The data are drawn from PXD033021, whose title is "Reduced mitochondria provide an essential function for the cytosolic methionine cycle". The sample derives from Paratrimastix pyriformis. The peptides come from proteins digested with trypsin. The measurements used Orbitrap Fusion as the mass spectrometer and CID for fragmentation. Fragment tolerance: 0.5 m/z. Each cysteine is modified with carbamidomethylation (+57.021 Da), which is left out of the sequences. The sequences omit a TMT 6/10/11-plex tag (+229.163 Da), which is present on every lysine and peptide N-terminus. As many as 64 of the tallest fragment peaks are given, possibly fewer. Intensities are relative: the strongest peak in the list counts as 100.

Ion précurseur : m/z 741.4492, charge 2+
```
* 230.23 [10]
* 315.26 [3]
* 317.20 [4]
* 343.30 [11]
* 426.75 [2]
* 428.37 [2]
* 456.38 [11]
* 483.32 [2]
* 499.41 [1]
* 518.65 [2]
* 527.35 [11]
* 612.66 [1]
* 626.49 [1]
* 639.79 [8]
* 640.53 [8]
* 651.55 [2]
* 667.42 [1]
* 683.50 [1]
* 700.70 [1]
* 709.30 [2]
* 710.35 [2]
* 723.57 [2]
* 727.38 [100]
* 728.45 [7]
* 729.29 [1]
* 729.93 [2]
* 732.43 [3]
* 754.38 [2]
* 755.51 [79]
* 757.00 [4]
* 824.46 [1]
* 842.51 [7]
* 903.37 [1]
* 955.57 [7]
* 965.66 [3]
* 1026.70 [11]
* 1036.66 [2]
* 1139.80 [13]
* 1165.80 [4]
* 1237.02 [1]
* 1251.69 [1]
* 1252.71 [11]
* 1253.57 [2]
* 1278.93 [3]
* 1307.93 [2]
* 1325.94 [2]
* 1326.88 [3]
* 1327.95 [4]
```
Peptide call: LLALDPLAEAAR (prob. 99%)
Modified residues: only the fixed ones; Elemental formula: C64[13C]4H117N16[15N]O19; Error: +1.5 ppm; Bonds covered: 8 of 11; Organism: Paratrimastix pyriformis; Measured neutral mass: 1480.884 Da; Residues whose order the peaks leave open: P6-L7, A10-R12
Explained peaks: a1 = 315.26 | y3 = 317.20 | b1 = 343.30 | b2 = 456.38 | b3 = 527.35 | b4 = 640.53 | y7 = 727.38 | y7 iso1 = 728.45 | prec-18(2+) = 732.43 | b5 = 755.51 | y8 = 842.51 | y9 = 955.57 | b7 = 965.66 | y10 = 1026.70 | b8 = 1036.66 | y11 = 1139.80 | b9 = 1165.80